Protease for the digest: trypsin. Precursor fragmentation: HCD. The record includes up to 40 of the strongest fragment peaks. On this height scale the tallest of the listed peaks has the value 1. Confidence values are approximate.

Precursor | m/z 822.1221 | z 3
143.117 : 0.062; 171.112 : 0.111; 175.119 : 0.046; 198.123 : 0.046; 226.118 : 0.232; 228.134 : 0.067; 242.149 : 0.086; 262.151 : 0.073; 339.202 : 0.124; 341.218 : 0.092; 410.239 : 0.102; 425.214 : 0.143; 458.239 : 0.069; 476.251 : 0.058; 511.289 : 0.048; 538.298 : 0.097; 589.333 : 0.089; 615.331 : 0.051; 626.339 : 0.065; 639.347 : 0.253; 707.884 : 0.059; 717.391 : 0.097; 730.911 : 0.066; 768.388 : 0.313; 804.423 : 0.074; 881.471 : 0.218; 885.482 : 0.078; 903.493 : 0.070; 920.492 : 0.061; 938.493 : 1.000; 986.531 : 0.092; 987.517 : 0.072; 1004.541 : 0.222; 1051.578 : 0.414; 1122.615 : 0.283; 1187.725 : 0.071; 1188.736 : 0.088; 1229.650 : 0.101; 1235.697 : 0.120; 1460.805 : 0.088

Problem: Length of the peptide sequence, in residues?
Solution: Length: 23 residues.

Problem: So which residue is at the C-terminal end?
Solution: That is arginine (R).

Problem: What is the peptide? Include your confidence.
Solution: AVASFLQSVTPQLALGLETLYSR
Probability correct: 99%

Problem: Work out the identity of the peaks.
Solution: {"175.119": "y1", "262.151": "y2", "425.214": "y3", "538.298": "y4", "639.347": "y5", "768.388": "y6", "881.471": "y7", "938.493": "y8", "1051.578": "y9", "1122.615": "y10", "1235.697": "y11", "1460.805": "y13", "730.911": "y13(2+)", "171.112": "b2", "242.149": "b3", "476.251": "b5", "589.333": "b6", "717.391": "b7", "804.423": "b8", "903.493": "b9", "1004.541": "b10", "1229.650": "b12", "458.239": "b5-18", "885.482": "b9-18", "986.531": "b10-18", "987.517": "b10-17", "143.117": "a2", "198.123": "int PQ-28", "226.118": "int PQ", "339.202": "int PQL", "410.239": "int PQLA"}

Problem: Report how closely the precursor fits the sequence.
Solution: Expected m/z 822.1197; deviation +2.9 ppm.

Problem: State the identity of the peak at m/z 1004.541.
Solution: mz=1004.541; ion=b10; description=the first 10 residues (AVASFLQSVT), charge 1+

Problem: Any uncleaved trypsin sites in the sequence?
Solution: Count: 0.